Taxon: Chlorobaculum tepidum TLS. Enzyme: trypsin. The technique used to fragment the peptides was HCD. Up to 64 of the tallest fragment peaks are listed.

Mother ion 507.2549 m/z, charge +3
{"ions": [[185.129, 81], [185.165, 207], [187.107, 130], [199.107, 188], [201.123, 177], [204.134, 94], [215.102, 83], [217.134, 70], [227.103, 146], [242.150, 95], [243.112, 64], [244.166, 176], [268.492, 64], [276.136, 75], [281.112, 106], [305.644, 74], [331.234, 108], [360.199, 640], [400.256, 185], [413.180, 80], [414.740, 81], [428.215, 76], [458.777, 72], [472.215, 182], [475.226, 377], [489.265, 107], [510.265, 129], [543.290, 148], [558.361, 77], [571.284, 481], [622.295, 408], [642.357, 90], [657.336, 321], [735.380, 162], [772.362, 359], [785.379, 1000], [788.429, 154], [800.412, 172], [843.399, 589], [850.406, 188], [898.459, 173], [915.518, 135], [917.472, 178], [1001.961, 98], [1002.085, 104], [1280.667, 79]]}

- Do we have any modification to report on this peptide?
  No, nothing to report.

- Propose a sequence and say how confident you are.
  ERGEVVDLFDGQR
Match probability: 0.99
Competing matches: none

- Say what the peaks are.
  VD-CO internal 187.107; VD internal 215.102; y3 360.199; b4 472.215; y4 475.226; a5 543.290; b5 571.284; y5 622.295; y6 735.380; b7 785.379; y7 850.406; b8 898.459
Probable second peptide in the scan: GLADFSTFR/2 at m/z 507.26, with b3 242.150; y4 510.265; y5 657.336; y6 772.362; y7 843.399